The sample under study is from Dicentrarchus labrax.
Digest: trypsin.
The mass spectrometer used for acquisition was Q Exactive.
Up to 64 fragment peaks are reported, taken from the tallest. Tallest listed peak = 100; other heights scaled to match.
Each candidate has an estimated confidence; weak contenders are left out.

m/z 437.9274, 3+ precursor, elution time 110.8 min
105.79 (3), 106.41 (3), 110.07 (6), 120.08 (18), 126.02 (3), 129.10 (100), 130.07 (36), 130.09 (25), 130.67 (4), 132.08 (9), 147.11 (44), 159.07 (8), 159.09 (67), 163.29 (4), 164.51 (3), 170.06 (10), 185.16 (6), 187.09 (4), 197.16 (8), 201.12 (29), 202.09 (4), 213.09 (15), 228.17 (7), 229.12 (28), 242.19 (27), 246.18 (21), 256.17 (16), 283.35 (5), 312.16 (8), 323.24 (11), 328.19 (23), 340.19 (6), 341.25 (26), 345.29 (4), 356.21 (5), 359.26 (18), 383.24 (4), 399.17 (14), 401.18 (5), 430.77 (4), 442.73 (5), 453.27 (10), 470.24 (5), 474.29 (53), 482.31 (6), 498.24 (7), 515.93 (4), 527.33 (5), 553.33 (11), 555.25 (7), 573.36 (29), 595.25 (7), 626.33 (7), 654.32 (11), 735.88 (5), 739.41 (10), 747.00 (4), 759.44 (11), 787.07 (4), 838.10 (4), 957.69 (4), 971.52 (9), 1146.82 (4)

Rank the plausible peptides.
1. LKVPDWVDLVK, probability 0.99

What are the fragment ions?
y1-H2O 129.10; y1-NH3 130.09; y1 147.11; imm(W) 159.09; int. DL-CO 201.12; int. PD 213.09; y2-H2O 228.17; int. DL 229.12; b2 242.19; y2 246.18; int. VPD 312.16; b3-H2O 323.24; int. VDL 328.19; b3 341.25; y3 359.26; int. PDW 399.17; int. DWV 401.18; y4 474.29; int. VPDW 498.24; b5 553.33; y5 573.36; b6 739.41; y6 759.44; y8 971.52

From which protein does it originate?
Small ribosomal subunit protein eS19 (A0A8P4JYT0), residues 94 to 104 (not unique: other genes encoding it, 3).